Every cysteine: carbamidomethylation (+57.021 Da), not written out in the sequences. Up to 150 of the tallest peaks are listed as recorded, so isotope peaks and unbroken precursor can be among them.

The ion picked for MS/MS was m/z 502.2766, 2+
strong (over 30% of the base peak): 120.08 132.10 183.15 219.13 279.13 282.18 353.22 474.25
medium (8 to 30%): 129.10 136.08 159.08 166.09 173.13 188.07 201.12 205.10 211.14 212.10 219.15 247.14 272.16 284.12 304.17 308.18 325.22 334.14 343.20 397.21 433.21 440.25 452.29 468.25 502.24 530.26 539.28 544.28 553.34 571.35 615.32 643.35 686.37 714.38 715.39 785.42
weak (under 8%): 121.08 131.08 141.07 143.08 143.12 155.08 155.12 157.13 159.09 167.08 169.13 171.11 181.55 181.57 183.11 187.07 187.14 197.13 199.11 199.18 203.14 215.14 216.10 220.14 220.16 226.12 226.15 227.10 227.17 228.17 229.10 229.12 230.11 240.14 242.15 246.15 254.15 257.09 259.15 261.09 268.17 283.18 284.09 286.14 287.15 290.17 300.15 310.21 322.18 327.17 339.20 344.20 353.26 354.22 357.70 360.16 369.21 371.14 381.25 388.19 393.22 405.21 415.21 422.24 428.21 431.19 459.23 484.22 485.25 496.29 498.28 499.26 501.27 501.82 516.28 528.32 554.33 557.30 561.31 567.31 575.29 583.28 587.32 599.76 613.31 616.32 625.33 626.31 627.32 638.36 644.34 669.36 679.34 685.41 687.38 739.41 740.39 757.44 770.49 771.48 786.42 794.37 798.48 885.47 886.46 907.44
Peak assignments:
| m/z | ion |
|---|---|
| 132.10 | y1 |
| 219.13 | y2 |
| 290.17 | y3 |
| 571.35 | y6 |
| 247.14 | b2 |
| 304.17 | b3 |
| 433.21 | b4 |
| 530.26 | b5 |
| 643.35 | b6 |
| 714.38 | b7 |
| 785.42 | b8 |
| 201.12 | y2-H2O |
| 272.16 | y3-H2O |
| 343.20 | y4-H2O |
| 553.34 | y6-H2O |
| 625.33 | b6-H2O |
| 219.15 | a2 |
| 405.21 | a4 |
| 212.10 | int. AAS-H2O |
| 230.11 | int. AAS |
| 282.18 | int. PIA |
| 284.12 | int. GEP |
| 334.14 | int. FGE |
| 353.22 | int. PIAA |
| 397.21 | int. GEPI |
| 431.19 | int. FGEP |
| 440.25 | int. PIAAS |
| 120.08 | imm F |
| 121.08 | imm F iso1 |
| 220.14 | y2 iso1 |
| 220.16 | a2 iso1 |
| 283.18 | int. PIA iso1 |
| 344.20 | y4-H2O iso1 |
| 354.22 | int. PIAA iso1 |
| 715.39 | b7 iso1 |
| 786.42 | b8 iso1 |
Top hit: VFGEPIAASL (firm, 99%)
Modifications: none; Formula: C47H74N10O14; Monoisotopic mass: 1002.5386 Da; Precursor error: +0.0 ppm; Share of listed intensity explained: 46%; Protein: Dihydropyrimidinase-related protein 1 (CRMP1, Q14194); Protein positions: 274-283; Taxon: Homo sapiens; Observed mass: 1002.539 Da

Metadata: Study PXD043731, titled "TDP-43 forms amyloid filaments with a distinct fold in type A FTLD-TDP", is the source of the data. The sample analysed here came from Homo sapiens. Digested with chymotrypsin. Tandem mass spectra were obtained on Orbitrap Eclipse by means of HCD fragmentation.